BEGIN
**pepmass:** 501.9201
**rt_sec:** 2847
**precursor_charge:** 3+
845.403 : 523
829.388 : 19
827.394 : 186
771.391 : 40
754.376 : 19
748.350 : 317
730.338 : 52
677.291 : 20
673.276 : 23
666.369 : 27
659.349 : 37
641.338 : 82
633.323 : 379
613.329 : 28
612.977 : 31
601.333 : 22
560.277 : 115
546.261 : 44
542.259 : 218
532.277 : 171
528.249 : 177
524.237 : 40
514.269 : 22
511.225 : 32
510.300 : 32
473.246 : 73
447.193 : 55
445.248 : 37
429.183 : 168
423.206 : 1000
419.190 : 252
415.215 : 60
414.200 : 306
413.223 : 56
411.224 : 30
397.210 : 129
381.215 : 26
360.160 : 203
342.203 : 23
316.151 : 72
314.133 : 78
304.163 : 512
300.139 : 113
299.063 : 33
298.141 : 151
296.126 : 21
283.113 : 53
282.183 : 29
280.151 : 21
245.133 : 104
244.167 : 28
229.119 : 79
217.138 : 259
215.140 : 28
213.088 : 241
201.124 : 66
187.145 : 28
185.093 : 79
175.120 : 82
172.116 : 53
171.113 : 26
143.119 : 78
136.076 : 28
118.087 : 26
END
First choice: MIN[Deamidated]LSVPDTIDER
Probability: 0.99
Modifications: deamidation on N3; Chemical formula: C63H106N16O24S; Precursor error: +6.5 ppm; Intensity explained: 74%; Backbone bonds with an ion: 11 of 12
Labelled peaks:
- 175.12: y1
- 304.16: y2
- 419.19: y3
- 532.28: y4
- 633.32: y5
- 748.35: y6
- 845.40: y7
- 423.21: y7^2
- 245.13: b2
- 360.16: b3
- 473.25: b4
- 560.28: b5
- 659.35: b6
- 514.27: y4-H2O
- 730.34: y6-H2O
- 827.39: y7-H2O
- 414.20: y7-H2O^2
- 641.34: b6-H2O
- 217.14: a2
- 445.25: a4
- 185.09: int PD-CO
- 187.15: int TI-CO
- 201.12: int LS
- 213.09: int PD
- 215.14: int TI
- 229.12: int IN[Deamidated]
- 298.14: int N[Deamidated]LS-H2O
- 316.15: int N[Deamidated]LS
- 342.20: int IN[Deamidated]L

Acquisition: Material from Homo sapiens was analysed. Cleaved with trypsin. The spectra were recorded with HCD fragmentation.